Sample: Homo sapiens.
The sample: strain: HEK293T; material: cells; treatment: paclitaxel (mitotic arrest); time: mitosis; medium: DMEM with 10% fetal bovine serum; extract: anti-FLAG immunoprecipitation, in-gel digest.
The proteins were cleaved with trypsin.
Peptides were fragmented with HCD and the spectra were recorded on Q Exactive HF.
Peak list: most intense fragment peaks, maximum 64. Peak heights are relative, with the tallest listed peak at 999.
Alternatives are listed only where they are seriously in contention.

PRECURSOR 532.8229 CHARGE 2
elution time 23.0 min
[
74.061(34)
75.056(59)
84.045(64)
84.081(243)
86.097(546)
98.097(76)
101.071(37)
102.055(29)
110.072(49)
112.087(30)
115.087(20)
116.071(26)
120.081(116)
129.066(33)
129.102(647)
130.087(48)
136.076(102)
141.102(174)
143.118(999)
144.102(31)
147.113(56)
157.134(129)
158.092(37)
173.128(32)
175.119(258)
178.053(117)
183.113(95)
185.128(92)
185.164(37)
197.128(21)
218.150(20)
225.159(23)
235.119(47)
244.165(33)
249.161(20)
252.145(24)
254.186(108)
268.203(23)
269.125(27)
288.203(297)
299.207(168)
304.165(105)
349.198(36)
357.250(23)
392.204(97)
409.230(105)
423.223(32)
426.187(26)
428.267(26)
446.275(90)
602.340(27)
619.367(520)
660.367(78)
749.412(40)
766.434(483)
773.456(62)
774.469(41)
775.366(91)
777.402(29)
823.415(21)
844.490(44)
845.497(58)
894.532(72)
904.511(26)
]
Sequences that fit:
#1 (+57.02)-IKFPLPHR (confidence 0.75)
#2 IK(+57.02)FPLPHR (confidence 0.10)
Positional isomers that this scan does not fully resolve.
Interpreted peaks (top candidate):
[
74.061(34) unassigned
75.056(59) unassigned
84.045(64) unassigned
84.081(243) immonium K-17
86.097(546) immonium L/I
98.097(76) unassigned
101.071(37) unassigned
102.055(29) unassigned
110.072(49) immonium H
112.087(30) immonium R-17
115.087(20) unassigned
116.071(26) unassigned
120.081(116) immonium F
129.066(33) unassigned
129.102(647) unassigned
130.087(48) unassigned
136.076(102) unassigned
141.102(174) unassigned
143.118(999) a1
144.102(31) unassigned
147.113(56) unassigned
157.134(129) unassigned
158.092(37) y1-17
173.128(32) unassigned
175.119(258) y1
178.053(117) unassigned
183.113(95) unassigned
185.128(92) unassigned
185.164(37) unassigned
197.128(21) unassigned
218.150(20) unassigned
225.159(23) unassigned
235.119(47) internal PH
244.165(33) unassigned
249.161(20) unassigned
252.145(24) unassigned
254.186(108) unassigned
268.203(23) unassigned
269.125(27) unassigned
288.203(297) unassigned
299.207(168) b2
304.165(105) unassigned
349.198(36) unassigned
357.250(23) unassigned
392.204(97) y3-17
409.230(105) y3
423.223(32) unassigned
426.187(26) unassigned
428.267(26) b3-18
446.275(90) b3
602.340(27) y5-17
619.367(520) y5
660.367(78) unassigned
749.412(40) y6-17
766.434(483) y6
773.456(62) unassigned
774.469(41) unassigned
775.366(91) unassigned
777.402(29) unassigned
823.415(21) unassigned
844.490(44) unassigned
845.497(58) unassigned
894.532(72) y7
904.511(26) unassigned
]